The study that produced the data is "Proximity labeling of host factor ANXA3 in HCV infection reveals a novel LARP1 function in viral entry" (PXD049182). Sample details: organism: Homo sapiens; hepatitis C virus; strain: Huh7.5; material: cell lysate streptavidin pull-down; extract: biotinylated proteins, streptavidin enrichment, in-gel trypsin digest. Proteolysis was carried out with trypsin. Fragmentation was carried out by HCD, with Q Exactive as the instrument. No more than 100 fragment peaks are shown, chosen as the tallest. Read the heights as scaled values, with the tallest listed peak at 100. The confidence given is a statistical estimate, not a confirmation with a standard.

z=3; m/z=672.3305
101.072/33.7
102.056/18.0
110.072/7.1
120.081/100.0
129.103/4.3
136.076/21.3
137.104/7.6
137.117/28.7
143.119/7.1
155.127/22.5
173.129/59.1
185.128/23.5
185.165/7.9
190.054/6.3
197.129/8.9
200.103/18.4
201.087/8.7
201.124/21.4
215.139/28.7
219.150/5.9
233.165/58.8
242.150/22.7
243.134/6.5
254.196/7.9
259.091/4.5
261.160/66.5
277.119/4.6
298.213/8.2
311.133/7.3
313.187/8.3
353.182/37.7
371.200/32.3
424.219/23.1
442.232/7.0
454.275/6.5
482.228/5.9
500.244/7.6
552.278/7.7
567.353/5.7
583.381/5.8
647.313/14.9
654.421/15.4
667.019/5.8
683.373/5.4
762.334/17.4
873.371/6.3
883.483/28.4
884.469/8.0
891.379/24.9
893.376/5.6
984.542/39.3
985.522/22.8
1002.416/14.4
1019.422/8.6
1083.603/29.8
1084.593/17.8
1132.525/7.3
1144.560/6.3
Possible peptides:
1. ELQAQIAELQEDFESEK[Label:13C(6)15N(2)] - high
Mods: a heavy SILAC label on K17 | Calculated monoisotopic mass: 2013.9622 Da | Error: +3.7 ppm | Protein: Myosin-10 (MYH10, P35580) | Stretches of unproven order: E1-L2, Q3-A4, Q5-I6, A7-E8, L9-Q10, E14-E16
Peaks accounted for: immonium Q = 101.072, a1 = 102.056, immonium F = 120.081, y1-H2O = 137.117, y1 = 155.127, a2 = 215.139, b2 = 243.134, int LQA = 313.187, b3-H2O = 353.182, b4-H2O = 424.219, b4 = 442.232, y4-H2O = 482.228, y4 = 500.244, b5-H2O = 552.278, y5 = 647.313, b6 = 683.373, y6 = 762.334, y7-H2O = 873.371, y7 = 891.379, y8-NH3 = 1002.416, y9 = 1132.525